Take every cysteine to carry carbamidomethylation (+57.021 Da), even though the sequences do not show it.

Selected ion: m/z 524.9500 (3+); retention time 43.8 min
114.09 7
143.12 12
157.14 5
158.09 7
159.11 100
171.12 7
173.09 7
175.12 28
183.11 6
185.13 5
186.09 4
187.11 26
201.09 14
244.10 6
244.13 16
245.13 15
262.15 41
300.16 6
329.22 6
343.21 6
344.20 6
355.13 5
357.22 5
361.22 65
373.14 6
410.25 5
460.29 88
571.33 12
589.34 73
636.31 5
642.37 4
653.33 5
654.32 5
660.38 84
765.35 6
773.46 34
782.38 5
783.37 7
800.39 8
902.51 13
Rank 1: SVGLAN[Deamidated]QELAEVVSR
Match probability: 0.60
Lower-ranked matches: SVGLANQ[Deamidated]ELAEVVSR (confidence 0.40)
Localization is not certain.
Protein's organism: Homo sapiens
Interpreted peaks under the best match: 175.12 = y1, 262.15 = y2, 361.22 = y3, 460.29 = y4, 589.34 = y5, 660.38 = y6, 773.46 = y7, 902.51 = y8, 187.11 = b2, 244.13 = b3, 357.22 = b4, 800.39 = b8, 158.09 = y1-NH3, 245.13 = y2-NH3, 343.21 = y3-H2O, 344.20 = y3-NH3, 571.33 = y5-H2O, 642.37 = y6-H2O, 410.25 = b5-H2O, 653.33 = b7-H2O, 654.32 = b7-NH3, 782.38 = b8-H2O, 783.37 = b8-NH3, 159.11 = a2, 329.22 = a4, 143.12 = int. GL-CO, 157.14 = int. LA-CO, 171.12 = int. GL, 173.09 = int. AE-CO, 185.13 = int. LA, 201.09 = int. AE, 244.10 = int. N[Deamidated]Q, 300.16 = int. LAN[Deamidated], 355.13 = int. N[Deamidated]QE-H2O, 373.14 = int. N[Deamidated]QE

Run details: The biological source of the sample is Homo sapiens. The proteins had been digested by trypsin. The spectra were recorded with HCD fragmentation.